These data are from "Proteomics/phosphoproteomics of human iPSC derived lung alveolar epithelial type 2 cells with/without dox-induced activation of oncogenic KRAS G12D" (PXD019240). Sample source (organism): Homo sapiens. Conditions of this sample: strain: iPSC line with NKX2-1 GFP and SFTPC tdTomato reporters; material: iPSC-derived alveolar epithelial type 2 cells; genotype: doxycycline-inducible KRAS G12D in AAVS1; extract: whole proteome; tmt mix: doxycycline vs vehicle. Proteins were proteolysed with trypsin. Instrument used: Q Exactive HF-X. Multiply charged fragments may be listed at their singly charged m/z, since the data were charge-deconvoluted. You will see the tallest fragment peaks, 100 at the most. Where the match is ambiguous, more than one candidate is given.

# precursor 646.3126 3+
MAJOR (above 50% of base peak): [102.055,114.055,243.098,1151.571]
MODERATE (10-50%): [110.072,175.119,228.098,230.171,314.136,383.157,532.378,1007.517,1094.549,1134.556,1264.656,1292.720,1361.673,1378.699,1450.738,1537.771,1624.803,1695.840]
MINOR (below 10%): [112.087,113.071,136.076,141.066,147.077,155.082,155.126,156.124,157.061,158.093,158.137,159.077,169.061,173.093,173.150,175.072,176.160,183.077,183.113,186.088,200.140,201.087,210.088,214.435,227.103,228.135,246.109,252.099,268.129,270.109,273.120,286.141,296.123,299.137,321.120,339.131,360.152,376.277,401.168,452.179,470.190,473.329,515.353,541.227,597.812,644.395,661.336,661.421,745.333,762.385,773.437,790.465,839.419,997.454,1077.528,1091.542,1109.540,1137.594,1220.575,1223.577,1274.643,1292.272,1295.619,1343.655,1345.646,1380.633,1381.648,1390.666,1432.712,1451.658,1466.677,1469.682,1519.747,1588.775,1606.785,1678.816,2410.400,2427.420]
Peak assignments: 175.119 -> y1 | 532.378 -> y2 | 661.421 -> y3 | 790.465 -> y4 | 1007.517 -> y6 | 1094.549 -> y7 | 1151.571 -> y8 | 1264.656 -> y9 | 1378.699 -> y10 | 114.055 -> b1 | 243.098 -> b2 | 314.136 -> b3 | 401.168 -> b4 | 158.093 -> y1-NH3 | 515.353 -> y2-NH3 | 644.395 -> y3-NH3 | 773.437 -> y4-NH3 | 1077.528 -> y7-NH3 | 1361.673 -> y10-NH3 | 1432.712 -> y11-NH3 | 1519.747 -> y12-NH3 | 1606.785 -> y13-NH3 | 296.123 -> b3-H2O | 383.157 -> b4-H2O | 470.190 -> b5-H2O | 541.227 -> b6-H2O | 286.141 -> a3 | 141.066 -> internal-AS-H2O | 147.077 -> internal-SS-CO | 157.061 -> internal-SS-H2O | 159.077 -> internal-AS | 173.093 -> internal-EA-CO | 175.072 -> internal-SS | 183.077 -> internal-EA-H2O | 186.088 -> internal-AN | 200.140 -> internal-NL-CO | 201.087 -> internal-EA | 228.098 -> internal-ASS-H2O | 228.135 -> internal-NL | 246.109 -> internal-ASS | 273.120 -> internal-SAN | 360.152 -> internal-SSAN | 102.055 -> Imm-E | 112.087 -> Imm-R-NH3 | 230.171 -> tag ion
Candidates:
- [Acetyl]-AEASSANLGSGC[Carbamidomethyl]EEK[TMT6plex]R 99%
PTMs: acetylation on the N-terminus, carbamidomethylation on C12 and a TMT 6/10/11-plex tag on K15
Elemental formula: C74[13C]4H130N23[15N]O31S
Monoisotopic mass: 1935.9159 Da
Precursor mass error: +0.0 ppm
Intensity explained: 66%
Backbone bonds with an ion: 13 of 15
Protein match: Polyamine-modulated factor 1 (PMF1, Q6P1K2)
Protein positions: 2-17
Protein's organism: Homo sapiens
Neutral mass: 1935.916 Da